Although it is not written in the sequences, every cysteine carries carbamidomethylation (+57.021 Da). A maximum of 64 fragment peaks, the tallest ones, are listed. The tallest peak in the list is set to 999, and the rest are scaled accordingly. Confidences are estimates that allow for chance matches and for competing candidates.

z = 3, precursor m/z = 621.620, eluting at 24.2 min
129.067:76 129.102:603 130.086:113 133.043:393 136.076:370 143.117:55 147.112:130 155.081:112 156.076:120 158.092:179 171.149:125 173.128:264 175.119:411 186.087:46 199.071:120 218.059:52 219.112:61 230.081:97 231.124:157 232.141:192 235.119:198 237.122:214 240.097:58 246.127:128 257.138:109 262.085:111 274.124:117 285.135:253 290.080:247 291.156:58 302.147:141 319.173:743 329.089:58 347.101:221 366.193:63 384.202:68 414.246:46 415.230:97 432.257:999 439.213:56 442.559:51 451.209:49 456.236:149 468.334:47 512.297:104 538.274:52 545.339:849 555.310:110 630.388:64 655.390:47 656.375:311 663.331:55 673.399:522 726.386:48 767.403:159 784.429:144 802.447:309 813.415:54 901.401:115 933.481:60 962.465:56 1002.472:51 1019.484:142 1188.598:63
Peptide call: (carb)-KHFVCEGCEQLLSGR (confidence 90%)
Calculated mass: 1861.8563 Da | Share of listed intensity explained: 65% | Bonds covered: 11 of 14 | Protein match: LIM and cysteine-rich domains protein 1 (LMCD1, Q9NZU5) | Precursor neutral mass: 1861.838 Da | Residues the ladder does not order: K1-F3, C5-E6
Marked peaks: 133.043 [immonium C(cam)]; 158.092 [y1-NH3]; 175.119 [y1]; 218.059 [GC internal]; 232.141 [y2]; 257.138 [HF-CO internal]; 262.085 [CE-CO internal]; 285.135 [HF internal]; 290.080 [CE internal]; 291.156 [b2-H2O]; 302.147 [y3-NH3]; 319.173 [y3]; 329.089 [CEG-H2O internal]; 347.101 [CEG internal]; 384.202 [HFV internal]; 414.246 [y4-H2O]; 415.230 [y4-NH3]; 432.257 [y4]; 439.213 [b3-NH3]; 451.209 [b7^2+]; 456.236 [b3]; 538.274 [b4-NH3]; 545.339 [y5]; 555.310 [b4]; 655.390 [y6-H2O]; 656.375 [y6-NH3]; 673.399 [y6]; 784.429 [y7-H2O]; 802.447 [y7]; 901.401 [b7]; 962.465 [y8]; 1002.472 [y9-NH3]; 1019.484 [y9]

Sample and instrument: Taxonomy: Homo sapiens. Sample details: material: lung tissue; clinical group: adjacent non-tumor lung; method: label-free LC-MS/MS, Q Exactive, basic reversed-phase fractionation; fraction: bRPLC fraction 06. Proteins were proteolysed with trypsin. Fragmentation by HCD.